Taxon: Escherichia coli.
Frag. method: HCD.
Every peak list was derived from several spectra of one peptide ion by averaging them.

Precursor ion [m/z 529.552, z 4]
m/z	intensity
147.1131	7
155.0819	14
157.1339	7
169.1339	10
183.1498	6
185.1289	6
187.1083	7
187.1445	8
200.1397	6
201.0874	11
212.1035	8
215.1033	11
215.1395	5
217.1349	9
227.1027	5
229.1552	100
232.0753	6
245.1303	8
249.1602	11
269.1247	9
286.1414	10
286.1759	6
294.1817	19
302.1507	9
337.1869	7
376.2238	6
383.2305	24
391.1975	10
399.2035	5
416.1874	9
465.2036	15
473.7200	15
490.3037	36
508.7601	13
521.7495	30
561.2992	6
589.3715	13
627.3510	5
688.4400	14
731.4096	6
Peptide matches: {"YINIGVAVDTPNGLVVPVFK": 0.90}
Formula: C100H159N23O27
Intensity explained: 29%
Bonds covered: 8 of 19
Source protein: Dihydrolipoyllysine-residue acetyltransferase component of pyruvate dehydrogenase complex (aceF, P06959)
Position in protein: 493-512
Residues the ladder does not order: Y1-N3, I4-G5, V6-A7, V8-L14, P17-V18
Identified fragments: y1 (147.1131) | a2 (249.1602) | internal PNG (269.1247) | internal AVD (286.1414) | y2 (294.1817) | y3-17 (376.2238) | b3 (391.1975) | y4 (490.3037) | b5 (561.2992) | y5 (589.3715) | y6 (688.4400) | b7 (731.4096)